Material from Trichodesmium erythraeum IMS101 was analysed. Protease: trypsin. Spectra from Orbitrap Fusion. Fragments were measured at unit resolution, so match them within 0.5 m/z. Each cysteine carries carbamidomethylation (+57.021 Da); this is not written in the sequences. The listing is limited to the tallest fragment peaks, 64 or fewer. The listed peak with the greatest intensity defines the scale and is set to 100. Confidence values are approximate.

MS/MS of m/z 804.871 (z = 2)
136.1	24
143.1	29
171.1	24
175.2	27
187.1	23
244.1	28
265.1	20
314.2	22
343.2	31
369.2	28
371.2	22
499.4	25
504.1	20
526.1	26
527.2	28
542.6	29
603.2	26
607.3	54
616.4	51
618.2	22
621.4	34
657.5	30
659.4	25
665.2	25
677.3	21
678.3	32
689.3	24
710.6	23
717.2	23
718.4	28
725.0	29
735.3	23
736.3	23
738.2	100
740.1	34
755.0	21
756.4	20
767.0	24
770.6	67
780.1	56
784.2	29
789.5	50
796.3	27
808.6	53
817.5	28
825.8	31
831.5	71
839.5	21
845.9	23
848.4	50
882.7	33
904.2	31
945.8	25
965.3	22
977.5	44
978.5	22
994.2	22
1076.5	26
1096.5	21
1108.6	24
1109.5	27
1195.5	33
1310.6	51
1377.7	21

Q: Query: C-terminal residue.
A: It is arginine (R).

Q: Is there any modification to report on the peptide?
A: No, none to report.

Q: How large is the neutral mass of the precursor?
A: The value is 1607.727 Da, the product of (m/z − 1.00728) and 2.

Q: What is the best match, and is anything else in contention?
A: {"AVQDSMELQMTAER": "near certain, 99%"}

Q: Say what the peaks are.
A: 143.1 = a2, 171.1 = b2, 175.2 = y1, 607.3 = y5, 718.4 = y6-NH3, 735.3 = y6, 848.4 = y7, 977.5 = y8, 978.5 = y8 iso1, 1108.6 = y9, 1195.5 = y10, 1310.6 = y11

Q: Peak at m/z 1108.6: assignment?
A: mz=1108.6; ion=y9; description=the last 9 residues (MELQMTAER), charge 1+